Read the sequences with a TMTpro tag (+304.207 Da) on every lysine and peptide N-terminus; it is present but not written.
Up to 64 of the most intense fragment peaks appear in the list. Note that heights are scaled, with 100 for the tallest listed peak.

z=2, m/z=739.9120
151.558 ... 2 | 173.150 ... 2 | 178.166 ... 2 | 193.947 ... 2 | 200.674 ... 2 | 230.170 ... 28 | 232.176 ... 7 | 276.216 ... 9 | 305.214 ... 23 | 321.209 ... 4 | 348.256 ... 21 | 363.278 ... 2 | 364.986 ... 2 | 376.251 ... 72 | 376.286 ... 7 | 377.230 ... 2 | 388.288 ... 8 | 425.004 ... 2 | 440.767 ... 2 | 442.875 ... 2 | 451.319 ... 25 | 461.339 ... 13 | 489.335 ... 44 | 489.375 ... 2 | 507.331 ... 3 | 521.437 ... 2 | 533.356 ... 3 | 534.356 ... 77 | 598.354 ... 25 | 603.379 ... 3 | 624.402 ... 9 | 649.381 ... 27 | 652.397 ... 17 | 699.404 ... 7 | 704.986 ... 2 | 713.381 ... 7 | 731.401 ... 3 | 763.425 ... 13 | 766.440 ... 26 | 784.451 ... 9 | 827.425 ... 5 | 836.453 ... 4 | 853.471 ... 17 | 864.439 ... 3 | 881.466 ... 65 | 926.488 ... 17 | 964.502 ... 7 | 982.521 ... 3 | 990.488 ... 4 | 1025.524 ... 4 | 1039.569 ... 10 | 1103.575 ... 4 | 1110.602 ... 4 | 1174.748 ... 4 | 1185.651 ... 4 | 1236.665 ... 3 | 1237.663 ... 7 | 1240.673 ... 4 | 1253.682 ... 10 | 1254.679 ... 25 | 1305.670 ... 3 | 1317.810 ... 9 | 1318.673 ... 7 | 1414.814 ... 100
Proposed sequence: AIYNN[Deamidated]M[Oxidation]K 99%
Chemical formula: C53[13C]14H109N11[15N]4O19S; Precursor mass error: -0.1 ppm; Share of listed intensity explained: 63%; Cleavages seen: 6 of 6; Observed mass: 1477.809 Da
What each peak is: [(534.36, "y2-CH4SO"), (376.25, "b1"), (881.47, "b5"), (489.34, "b2"), (649.38, "y3-CH4SO"), (766.44, "b4"), (451.32, "y1"), (598.35, "y2"), (305.21, "whole tag"), (348.26, "a1"), (926.49, "y5-CH4SO"), (652.40, "b3"), (853.47, "a5"), (461.34, "a2"), (763.43, "y4-CH4SO"), (1039.57, "y6-CH4SO"), (624.40, "a3"), (713.38, "y3"), (964.50, "b6-CH4SO"), (827.43, "y4"), (990.49, "y5"), (1103.58, "y6"), (864.44, "b5-NH3"), (731.40, "precursor-NH3++")]

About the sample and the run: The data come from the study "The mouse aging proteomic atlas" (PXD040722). The sample material stems from Mus musculus. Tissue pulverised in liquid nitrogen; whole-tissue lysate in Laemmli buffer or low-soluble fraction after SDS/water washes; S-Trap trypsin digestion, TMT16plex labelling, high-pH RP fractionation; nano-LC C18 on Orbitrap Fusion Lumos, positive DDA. Recorded for this sample: strain: C57BL/6J; genotype: wild type; mixed in run: ages 6, 15, 24 and 30 months. Enzyme: trypsin. Spectra were acquired on Orbitrap Fusion Lumos.